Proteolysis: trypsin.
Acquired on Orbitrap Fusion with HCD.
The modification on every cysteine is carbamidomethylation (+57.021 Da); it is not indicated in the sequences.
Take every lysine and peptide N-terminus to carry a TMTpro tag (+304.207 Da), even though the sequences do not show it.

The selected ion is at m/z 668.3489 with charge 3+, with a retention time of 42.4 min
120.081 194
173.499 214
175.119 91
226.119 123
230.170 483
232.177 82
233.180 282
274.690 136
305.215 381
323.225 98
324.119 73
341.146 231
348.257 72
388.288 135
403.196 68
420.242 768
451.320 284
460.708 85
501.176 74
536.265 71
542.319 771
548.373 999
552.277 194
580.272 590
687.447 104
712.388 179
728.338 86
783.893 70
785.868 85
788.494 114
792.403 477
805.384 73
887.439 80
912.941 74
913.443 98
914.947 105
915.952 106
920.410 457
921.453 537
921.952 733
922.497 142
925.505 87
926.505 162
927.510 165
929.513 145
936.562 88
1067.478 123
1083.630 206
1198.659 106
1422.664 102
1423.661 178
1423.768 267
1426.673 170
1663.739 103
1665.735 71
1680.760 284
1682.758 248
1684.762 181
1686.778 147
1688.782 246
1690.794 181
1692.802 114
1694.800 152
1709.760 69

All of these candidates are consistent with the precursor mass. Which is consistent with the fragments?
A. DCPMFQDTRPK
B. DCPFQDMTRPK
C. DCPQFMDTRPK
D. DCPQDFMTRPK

The answer is D, DCPQDFMTRPK.

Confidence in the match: 0.99
Identified fragments:
ion	m/z
Imm-F	120.081
internal PQ	226.119
y2 2+	274.690
tag ion	305.215
internal PQD	341.146
b1	420.242
y1	451.320
internal CPQD	501.176
internal FMTR	536.265
y6 2+	542.319
y2	548.373
a2	552.277
b2	580.272
y3-NH3	687.447
y9 2+	712.388
b9 2+	728.338
y10-NH3 2+	783.893
y4-NH3	788.494
y10 2+	792.403
b4	805.384
b5	920.410
y5	936.562
b6	1067.478
y6	1083.630
y7	1198.659
y9	1423.768